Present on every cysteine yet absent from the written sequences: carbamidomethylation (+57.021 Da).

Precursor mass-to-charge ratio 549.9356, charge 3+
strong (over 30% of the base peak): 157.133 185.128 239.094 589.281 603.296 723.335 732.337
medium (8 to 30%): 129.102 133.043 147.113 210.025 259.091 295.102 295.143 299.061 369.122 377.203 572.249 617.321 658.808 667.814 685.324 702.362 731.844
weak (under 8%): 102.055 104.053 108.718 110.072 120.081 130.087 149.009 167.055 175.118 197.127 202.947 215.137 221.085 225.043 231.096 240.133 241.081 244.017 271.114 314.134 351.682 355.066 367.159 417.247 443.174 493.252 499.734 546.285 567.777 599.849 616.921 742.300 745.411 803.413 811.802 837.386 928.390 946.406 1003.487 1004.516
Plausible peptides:
1. ALEEAMEQ[Deamidated]KAELER (prob. 99%)
Monoisotopic mass: 1646.7822 Da | Protein match: Myosin-9 (MYH9, P35579) | Organism: Homo sapiens | Neutral mass: 1646.785 Da | Stretches of unproven order: A1-L2, E7-Q8, L12-E13
Peak labels: y1 at 175.12, y3 at 417.25, y4 at 546.29, y5 at 617.32, y6 at 745.41, y8 at 1003.49, y9 2+ at 567.78, y10 2+ at 603.30, y11 2+ at 667.81, y12 2+ at 732.34, b2 at 185.13, y8-H2O 2+ at 493.25, y11-H2O 2+ at 658.81, y12-H2O 2+ at 723.34, a2 at 157.13, int. EE-CO at 231.10, int. EE-H2O at 241.08, int. EE at 259.09, imm. E at 102.06, imm. M at 104.05

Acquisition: The sample was taken from Homo sapiens. Digest: trypsin. Fragmentation technique: HCD.